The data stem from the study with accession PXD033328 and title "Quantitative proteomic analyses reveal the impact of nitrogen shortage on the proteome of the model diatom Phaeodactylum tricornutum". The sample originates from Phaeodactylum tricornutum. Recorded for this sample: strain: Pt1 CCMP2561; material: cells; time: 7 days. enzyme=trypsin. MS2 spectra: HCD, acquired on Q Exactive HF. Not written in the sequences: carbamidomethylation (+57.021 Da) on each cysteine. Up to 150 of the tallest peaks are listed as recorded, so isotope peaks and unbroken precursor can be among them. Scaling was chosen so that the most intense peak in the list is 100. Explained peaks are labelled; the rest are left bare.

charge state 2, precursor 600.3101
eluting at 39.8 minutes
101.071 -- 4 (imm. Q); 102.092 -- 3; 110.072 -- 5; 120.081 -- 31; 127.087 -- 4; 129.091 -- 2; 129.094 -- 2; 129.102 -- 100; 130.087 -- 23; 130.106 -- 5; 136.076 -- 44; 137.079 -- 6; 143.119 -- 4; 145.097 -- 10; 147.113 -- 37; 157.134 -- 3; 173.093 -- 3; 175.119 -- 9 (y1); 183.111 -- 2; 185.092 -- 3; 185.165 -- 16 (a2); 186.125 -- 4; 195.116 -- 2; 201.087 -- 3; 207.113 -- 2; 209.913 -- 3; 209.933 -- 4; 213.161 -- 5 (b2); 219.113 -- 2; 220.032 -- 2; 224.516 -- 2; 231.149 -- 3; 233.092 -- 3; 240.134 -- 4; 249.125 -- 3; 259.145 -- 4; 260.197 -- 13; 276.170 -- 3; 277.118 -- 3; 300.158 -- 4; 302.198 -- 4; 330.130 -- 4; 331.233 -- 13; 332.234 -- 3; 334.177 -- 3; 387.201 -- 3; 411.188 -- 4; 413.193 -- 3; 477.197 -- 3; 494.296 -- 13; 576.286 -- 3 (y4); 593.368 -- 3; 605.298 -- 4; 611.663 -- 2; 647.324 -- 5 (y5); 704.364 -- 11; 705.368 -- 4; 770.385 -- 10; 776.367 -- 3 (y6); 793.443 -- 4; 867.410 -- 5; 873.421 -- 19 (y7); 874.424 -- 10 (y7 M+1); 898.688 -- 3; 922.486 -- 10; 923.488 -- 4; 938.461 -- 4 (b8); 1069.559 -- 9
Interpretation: VLNPEAWQSR (90%)
Calculated monoisotopic mass: 1198.6095 Da
Precursor error: -3.2 ppm
Cleavages seen: 7 of 9
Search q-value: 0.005
Stretches of unproven order: V1-L2, W7-Q8
Further peaks fit a co-eluting peptide: KFEAEVYALK, 2+, precursor 599.33. Ions: y1 147.113, y2 260.197, b2 276.170, y3 331.233, y4 494.296, y5 593.368, b6 704.364, y7 793.443, y8 922.486, y9 1069.559